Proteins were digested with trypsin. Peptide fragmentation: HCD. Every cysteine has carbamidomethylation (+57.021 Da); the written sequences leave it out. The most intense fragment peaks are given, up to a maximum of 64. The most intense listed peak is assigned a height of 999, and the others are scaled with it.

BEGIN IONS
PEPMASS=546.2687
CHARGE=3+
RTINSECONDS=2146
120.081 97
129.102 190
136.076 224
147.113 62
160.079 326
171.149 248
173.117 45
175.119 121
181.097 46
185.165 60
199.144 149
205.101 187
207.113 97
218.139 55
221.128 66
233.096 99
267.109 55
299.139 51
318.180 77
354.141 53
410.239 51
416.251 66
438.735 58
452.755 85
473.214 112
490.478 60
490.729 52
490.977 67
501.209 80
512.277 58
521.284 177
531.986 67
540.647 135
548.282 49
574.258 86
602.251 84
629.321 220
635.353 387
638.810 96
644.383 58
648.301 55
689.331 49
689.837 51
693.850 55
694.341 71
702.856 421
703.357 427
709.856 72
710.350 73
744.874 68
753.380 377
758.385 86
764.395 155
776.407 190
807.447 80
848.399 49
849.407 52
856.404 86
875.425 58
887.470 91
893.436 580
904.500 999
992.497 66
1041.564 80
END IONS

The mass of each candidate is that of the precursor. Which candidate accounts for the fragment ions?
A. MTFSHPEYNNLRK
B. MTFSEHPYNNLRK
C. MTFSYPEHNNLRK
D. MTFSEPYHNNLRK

B; MTFSEHPYNNLRK. Per candidate, the matched b and y ions number 7 for A, 11 for B, 6 for C and 8 for D.

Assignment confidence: very high, 99%
Assigned peaks:
120.08	F immonium
129.10	y1-H2O
136.08	Y immonium
147.11	y1
205.10	a2
233.10	b2
267.11	int. EH
354.14	int. SEH
452.76	y7++
501.21	int. FSEH
521.28	y8++
602.25	b10-H2O++
629.32	y10++
644.38	y5
693.85	y11-H2O++
694.34	y11-NH3++
702.86	y11++
703.36	y11++ M+1
753.38	y12++
807.45	y6
887.47	y7-NH3
904.50	y7
1041.56	y8